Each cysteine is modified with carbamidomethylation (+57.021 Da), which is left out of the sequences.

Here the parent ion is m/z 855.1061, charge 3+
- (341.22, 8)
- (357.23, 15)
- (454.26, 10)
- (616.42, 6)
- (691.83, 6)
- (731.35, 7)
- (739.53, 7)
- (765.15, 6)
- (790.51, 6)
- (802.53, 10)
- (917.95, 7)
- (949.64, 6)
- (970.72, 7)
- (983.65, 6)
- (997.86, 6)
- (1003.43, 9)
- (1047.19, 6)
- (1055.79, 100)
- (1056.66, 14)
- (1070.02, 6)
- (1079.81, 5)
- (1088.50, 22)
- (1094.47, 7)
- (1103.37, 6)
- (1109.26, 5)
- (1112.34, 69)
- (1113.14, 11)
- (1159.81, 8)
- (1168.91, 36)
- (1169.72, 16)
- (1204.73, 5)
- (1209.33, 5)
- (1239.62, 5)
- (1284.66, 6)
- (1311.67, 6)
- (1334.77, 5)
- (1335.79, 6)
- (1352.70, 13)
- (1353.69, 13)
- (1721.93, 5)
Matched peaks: 616.42 = y5; 731.35 = y6 +D; 802.53 = y7 +A; 949.64 = y8 +F; 1311.67 = y11 +SDC; 691.83 = y12²⁺ +A; 1055.79 = y19²⁺; 1112.34 = y20²⁺ +I; 1168.91 = y21²⁺ +I; 341.22 = b3 +NLI; 454.26 = b4 +I; 739.53 = b7 +PST; 1088.50 = b20²⁺; 1209.33 = b22²⁺ +LE; 1159.81 = y21-H2O²⁺
ID: NLIIPSTISEIASDCFADNLLEK (99%)
Formula: C112H183N27O39S | Calculated mass: 2562.2887 Da | Precursor mass error: +3.0 ppm | Matched intensity: 61% | Cleavages seen: 12 of 22 | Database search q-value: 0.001 | Protein's organism: Mesomycoplasma hyopneumoniae | Order taken from the database: N1-L2, P5-T7, I8-I11, S13-C15, N19-L20, L21-E22

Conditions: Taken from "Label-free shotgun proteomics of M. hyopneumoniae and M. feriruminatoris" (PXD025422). Organisms in this study: Mesomycoplasma hyopneumoniae 232 and Mycoplasma feriruminatoris. Protein digestion was performed with trypsin. For these measurements the instrument was LTQ Orbitrap Velos and fragmentation was done by CID. MS2 resolution: low (0.5 m/z tolerance).